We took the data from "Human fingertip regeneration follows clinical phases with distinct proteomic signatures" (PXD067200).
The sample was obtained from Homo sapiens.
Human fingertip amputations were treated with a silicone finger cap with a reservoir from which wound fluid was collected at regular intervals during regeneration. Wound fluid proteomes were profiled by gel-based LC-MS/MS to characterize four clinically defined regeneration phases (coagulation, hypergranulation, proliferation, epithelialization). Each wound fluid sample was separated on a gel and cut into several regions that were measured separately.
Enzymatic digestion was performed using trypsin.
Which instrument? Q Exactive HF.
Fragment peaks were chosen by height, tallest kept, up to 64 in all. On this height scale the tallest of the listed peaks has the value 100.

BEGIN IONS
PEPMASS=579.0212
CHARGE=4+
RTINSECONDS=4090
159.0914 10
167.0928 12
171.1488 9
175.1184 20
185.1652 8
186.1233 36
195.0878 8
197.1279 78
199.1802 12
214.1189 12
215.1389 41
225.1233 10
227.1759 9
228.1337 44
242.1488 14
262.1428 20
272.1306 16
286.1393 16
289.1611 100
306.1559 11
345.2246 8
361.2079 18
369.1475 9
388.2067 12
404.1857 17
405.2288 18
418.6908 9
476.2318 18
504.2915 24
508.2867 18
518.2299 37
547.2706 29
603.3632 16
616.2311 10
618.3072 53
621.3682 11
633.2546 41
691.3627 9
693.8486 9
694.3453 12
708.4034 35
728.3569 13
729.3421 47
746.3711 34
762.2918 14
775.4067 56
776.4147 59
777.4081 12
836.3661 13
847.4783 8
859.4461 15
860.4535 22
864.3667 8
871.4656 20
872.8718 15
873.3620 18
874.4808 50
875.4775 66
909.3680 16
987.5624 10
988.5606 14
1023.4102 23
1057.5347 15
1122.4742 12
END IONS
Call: EIINVGHSFH(cam)VNFEDNDNR, speculative; EIINVGH(cam)SFHVNFEDNDNR, speculative
The peaks do not settle the modification site.
Precursor neutral mass: 2312.056 Da
Marked peaks (best match):
175.1184  y1
215.1389  a2
225.1233  b2-H2O
289.1611  y2
404.1857  y3
518.2299  y4
616.2311  y5-NH3
633.2546  y5
693.8486  b12-H2O(2+)
694.3453  b12-NH3(2+)
762.2918  y6
864.3667  y14-NH3(2+)
872.8718  y14(2+)
909.3680  y7
1023.4102  y8
1122.4742  y9